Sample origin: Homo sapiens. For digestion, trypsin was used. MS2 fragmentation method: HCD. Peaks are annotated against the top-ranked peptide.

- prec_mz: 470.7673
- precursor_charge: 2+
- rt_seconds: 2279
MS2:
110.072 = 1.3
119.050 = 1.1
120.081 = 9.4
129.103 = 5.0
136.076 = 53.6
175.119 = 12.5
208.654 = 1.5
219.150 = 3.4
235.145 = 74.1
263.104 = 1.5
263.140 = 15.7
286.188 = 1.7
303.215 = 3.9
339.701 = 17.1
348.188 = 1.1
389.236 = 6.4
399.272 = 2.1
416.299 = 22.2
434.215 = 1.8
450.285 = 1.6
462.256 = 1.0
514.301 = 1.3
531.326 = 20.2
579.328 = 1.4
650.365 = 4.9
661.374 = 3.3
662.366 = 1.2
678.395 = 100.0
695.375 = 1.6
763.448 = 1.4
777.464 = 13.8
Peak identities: 175.119 is y1; 303.215 is y2; 416.299 is y3; 531.326 is y4; 678.395 is y5; 339.701 is y5 2+; 777.464 is y6; 389.236 is y6 2+; 263.140 is b2; 286.188 is y2-NH3; 399.272 is y3-NH3; 514.301 is y4-NH3; 661.374 is y5-NH3; 235.145 is a2; 462.256 is p-NH3 2+; 263.104 is internal-FD; 120.081 is immonium F; 136.076 is immonium Y
Shortlist:
#1 YVFDIKR, 99%
Modifications: none
Elemental formula: C45H69N11O11
Calculated monoisotopic mass: 939.5178 Da
Error: +2.4 ppm
Source protein: E3 ubiquitin-protein ligase MYLIP (MYLIP, Q8WY64)
Organism: Homo sapiens
Observed mass: 939.520 Da
Residues the ladder does not order: none